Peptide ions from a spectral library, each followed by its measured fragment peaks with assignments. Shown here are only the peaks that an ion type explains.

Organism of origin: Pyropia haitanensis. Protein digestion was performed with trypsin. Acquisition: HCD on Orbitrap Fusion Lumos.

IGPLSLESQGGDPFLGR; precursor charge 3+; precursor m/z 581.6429
175.119 111 y1
232.138 117 y2
268.166 115 b3
295.177 323 y5++
345.226 98 y3
492.296 234 y4
589.350 999 y5
761.400 112 y7
818.424 413 y8
Confidence in the match: 99%

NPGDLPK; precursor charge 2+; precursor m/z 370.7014
84.080 82 imm K-NH3
86.096 126 imm L/I
87.055 77 a1
129.102 221 y1-H2O
130.086 80 y1-NH3
147.113 197 y1
184.108 54 a2
195.075 76 b2-NH3
226.156 175 y2-H2O
244.166 999 y2
313.681 195 y6++
357.253 123 y3
472.283 40 y4
511.297 48 y5-H2O
529.298 289 y5
626.349 111 y6
Confidence in the match: 99%

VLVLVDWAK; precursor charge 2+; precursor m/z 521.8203
129.102 87 y1-H2O
147.113 114 y1
159.091 94 imm W
185.165 999 a2
213.160 709 b2
218.148 69 y2
312.227 135 b3
404.230 169 y3
519.258 160 y4
618.328 399 y5
731.414 565 y6
830.477 881 y7
943.564 127 y8
Confidence in the match: 99%

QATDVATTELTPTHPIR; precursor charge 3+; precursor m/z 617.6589
171.112 47 int. VA
172.108 96 a2
175.118 117 y1
183.078 72 b2-NH3
200.103 92 b2
215.140 53 int. LT
217.081 87 int. TD
231.097 46 int. TE
261.660 54 y4++
284.124 81 b3-NH3
286.143 51 int. DVA
360.714 167 y6++
385.258 205 y3
399.155 203 b4-NH3
411.239 85 y7++
522.320 64 y4
523.300 65 y9-H2O++
568.272 68 b6-H2O
569.263 54 b6-NH3
582.813 79 y10++
623.365 56 y5
633.338 79 y11++
668.864 89 y12++
720.420 999 y6
821.465 451 y7
899.416 177 b9-H2O
934.539 236 y8
1012.514 66 b10-H2O
1063.591 140 y9
1164.646 145 y10
1265.710 80 y11
Confidence in the match: 99%